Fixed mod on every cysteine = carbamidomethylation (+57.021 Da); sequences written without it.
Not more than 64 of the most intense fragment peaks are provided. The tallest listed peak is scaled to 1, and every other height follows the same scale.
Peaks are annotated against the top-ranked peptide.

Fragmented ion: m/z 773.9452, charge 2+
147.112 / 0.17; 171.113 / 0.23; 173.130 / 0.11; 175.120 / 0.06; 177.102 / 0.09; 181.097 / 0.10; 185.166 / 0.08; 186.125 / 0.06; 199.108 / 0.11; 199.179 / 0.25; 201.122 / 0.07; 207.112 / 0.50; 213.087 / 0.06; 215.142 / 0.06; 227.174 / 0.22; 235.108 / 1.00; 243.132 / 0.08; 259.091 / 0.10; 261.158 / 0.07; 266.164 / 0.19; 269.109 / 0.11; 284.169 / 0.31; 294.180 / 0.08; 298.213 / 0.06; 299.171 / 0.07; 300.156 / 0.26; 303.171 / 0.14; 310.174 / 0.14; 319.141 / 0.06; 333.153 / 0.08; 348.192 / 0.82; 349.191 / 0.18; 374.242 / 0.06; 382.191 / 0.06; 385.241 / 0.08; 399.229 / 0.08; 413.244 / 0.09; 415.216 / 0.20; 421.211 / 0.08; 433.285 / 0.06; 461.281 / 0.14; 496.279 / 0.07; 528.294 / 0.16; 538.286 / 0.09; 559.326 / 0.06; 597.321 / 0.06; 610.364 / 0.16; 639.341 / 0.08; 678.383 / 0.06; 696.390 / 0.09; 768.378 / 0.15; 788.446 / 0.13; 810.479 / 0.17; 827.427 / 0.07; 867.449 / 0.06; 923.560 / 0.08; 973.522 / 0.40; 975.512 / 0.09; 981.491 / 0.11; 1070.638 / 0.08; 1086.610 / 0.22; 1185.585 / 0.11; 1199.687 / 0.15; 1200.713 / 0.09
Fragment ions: {"y1": 147.112, "int. LG": 171.113, "int. IL-CO": 199.179, "a2": 207.112, "int. IL": 227.174, "b2": 235.108, "int. FL": 261.158, "y2": 284.169, "int. LGQ": 299.171, "int. GQF": 333.153, "b3": 348.192, "int. FLL": 374.242, "int. LMH": 382.191, "y3": 415.216, "b4": 461.281, "y4": 528.294, "y6": 788.446, "y8": 973.522, "y9": 1086.610, "y10": 1199.687}
Assignment: AYILLGQFLLMHK 99%
Molecular formula: C75H119N17O16S | Matched intensity: 55% | Neutral mass: 1545.876 Da | Residues whose order the peaks leave open: A1-Y2, G6-Q7, F8-L9

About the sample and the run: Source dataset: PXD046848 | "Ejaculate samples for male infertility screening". Sample: Homo sapiens. Conditions of this sample: material: spermatozoa; clinical group: healthy normozoospermic fertile. Proteins were cut into peptides with trypsin. Instrument for these spectra: Q Exactive HF.